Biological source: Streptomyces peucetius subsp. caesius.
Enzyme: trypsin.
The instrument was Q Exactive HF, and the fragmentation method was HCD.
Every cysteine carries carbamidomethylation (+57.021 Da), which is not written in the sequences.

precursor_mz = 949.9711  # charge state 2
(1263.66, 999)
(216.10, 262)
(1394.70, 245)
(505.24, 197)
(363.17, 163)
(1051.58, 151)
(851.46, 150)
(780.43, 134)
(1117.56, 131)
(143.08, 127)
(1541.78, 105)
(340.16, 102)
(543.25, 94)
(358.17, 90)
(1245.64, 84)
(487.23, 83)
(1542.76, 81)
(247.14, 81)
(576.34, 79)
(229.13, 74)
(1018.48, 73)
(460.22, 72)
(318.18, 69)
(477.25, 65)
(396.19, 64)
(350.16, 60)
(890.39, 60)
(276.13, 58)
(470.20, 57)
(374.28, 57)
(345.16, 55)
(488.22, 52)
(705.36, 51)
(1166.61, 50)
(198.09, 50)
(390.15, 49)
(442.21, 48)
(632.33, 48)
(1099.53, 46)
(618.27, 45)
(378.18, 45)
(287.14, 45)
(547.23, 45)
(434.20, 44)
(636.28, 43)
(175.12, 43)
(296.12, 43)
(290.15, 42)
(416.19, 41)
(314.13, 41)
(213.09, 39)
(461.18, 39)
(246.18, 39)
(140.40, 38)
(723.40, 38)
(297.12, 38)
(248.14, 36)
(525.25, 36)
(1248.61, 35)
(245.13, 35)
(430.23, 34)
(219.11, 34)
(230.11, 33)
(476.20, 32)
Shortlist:
  AASQFMPDTVAGFSDKVK (99%)
Modifications: none; Calculated mass: 1897.9244 Da; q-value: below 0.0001
Peaks accounted for:
(1263.66, 999) <y12>
(216.10, 262) <internal SQ>
(1394.70, 245) <y13>
(505.24, 197) <b5>
(363.17, 163) <internal SQF>
(1051.58, 151) <y10>
(851.46, 150) <y8>
(780.43, 134) <y7>
(1117.56, 131) <unassigned>
(143.08, 127) <b2>
(1541.78, 105) <y14>
(340.16, 102) <b4-H2O>
(543.25, 94) <unassigned>
(358.17, 90) <b4>
(1245.64, 84) <y12-H2O>
(487.23, 83) <b5-H2O>
(1542.76, 81) <unassigned>
(247.14, 81) <unassigned>
(576.34, 79) <y5>
(229.13, 74) <unassigned>
(1018.48, 73) <unassigned>
(460.22, 72) <unassigned>
(318.18, 69) <unassigned>
(477.25, 65) <a5>
(396.19, 64) <unassigned>
(350.16, 60) <unassigned>
(890.39, 60) <unassigned>
(276.13, 58) <internal QF>
(470.20, 57) <unassigned>
(374.28, 57) <y3>
(345.16, 55) <internal SQF-H2O>
(488.22, 52) <b5-NH3>
(705.36, 51) <unassigned>
(1166.61, 50) <y11>
(198.09, 50) <internal SQ-H2O>
(390.15, 49) <unassigned>
(442.21, 48) <unassigned>
(632.33, 48) <y12++>
(1099.53, 46) <unassigned>
(618.27, 45) <b6-H2O>
(378.18, 45) <unassigned>
(287.14, 45) <internal ASQ>
(547.23, 45) <unassigned>
(434.20, 44) <internal ASQF>
(636.28, 43) <b6>
(175.12, 43) <unassigned>
(296.12, 43) <internal PDT-H2O>
(290.15, 42) <unassigned>
(416.19, 41) <unassigned>
(314.13, 41) <internal PDT>
(213.09, 39) <internal PD>
(461.18, 39) <unassigned>
(246.18, 39) <y2>
(140.40, 38) <unassigned>
(723.40, 38) <unassigned>
(297.12, 38) <unassigned>
(248.14, 36) <internal QF-CO>
(525.25, 36) <unassigned>
(1248.61, 35) <unassigned>
(245.13, 35) <unassigned>
(430.23, 34) <internal SDKV>
(219.11, 34) <unassigned>
(230.11, 33) <b3>
(476.20, 32) <unassigned>